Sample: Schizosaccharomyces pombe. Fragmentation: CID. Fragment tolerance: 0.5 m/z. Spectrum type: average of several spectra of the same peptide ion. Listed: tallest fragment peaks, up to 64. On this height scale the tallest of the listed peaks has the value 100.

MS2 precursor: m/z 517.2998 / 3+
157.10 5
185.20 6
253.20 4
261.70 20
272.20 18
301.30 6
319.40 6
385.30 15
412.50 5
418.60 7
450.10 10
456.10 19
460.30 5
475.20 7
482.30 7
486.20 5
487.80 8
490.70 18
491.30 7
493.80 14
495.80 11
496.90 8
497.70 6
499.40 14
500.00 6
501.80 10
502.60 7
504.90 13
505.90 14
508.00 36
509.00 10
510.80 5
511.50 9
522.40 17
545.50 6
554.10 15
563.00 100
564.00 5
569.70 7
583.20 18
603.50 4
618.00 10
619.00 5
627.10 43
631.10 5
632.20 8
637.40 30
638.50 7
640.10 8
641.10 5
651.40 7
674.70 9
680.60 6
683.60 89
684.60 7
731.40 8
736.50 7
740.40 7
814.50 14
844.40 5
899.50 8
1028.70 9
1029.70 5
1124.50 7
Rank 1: ALIKPQYVDHIPR (secure)
Formula: C72H116N20O18
Bond coverage: 10 of 12
Protein's organism: Schizosaccharomyces pombe
Fragment matches:
157.10 5 ?
185.20 6 b2
253.20 4 ?
261.70 20 y4 2+
272.20 18 y2
301.30 6 ?
319.40 6 y5 2+
385.30 15 y3
412.50 5 ?
418.60 7 ?
450.10 10 y7 2+ or y11-H2O 3+
456.10 19 y11 3+
460.30 5 ?
475.20 7 ?
482.30 7 ?
486.20 5 ?
487.80 8 ?
490.70 18 ?
491.30 7 ?
493.80 14 y12 3+
495.80 11 ?
496.90 8 ?
497.70 6 ?
499.40 14 ?
500.00 6 ?
501.80 10 ?
502.60 7 ?
504.90 13 ?
505.90 14 ?
508.00 36 ?
509.00 10 ?
510.80 5 ?
511.50 9 precursor-H2O 3+
522.40 17 y4
545.50 6 ?
554.10 15 ?
563.00 100 y9 2+
564.00 5 ?
569.70 7 ?
583.20 18 b10 2+
603.50 4 ?
618.00 10 y10-H2O 2+
619.00 5 ?
627.10 43 y10 2+
631.10 5 ?
632.20 8 ?
637.40 30 y5
638.50 7 y5 iso1
640.10 8 b11 2+
641.10 5 ?
651.40 7 b6
674.70 9 ?
680.60 6 ?
683.60 89 y11 2+
684.60 7 ?
731.40 8 ?
736.50 7 y6
740.40 7 ?
814.50 14 b7
844.40 5 ?
899.50 8 y7
1028.70 9 b9
1029.70 5 b9 iso1
1124.50 7 y9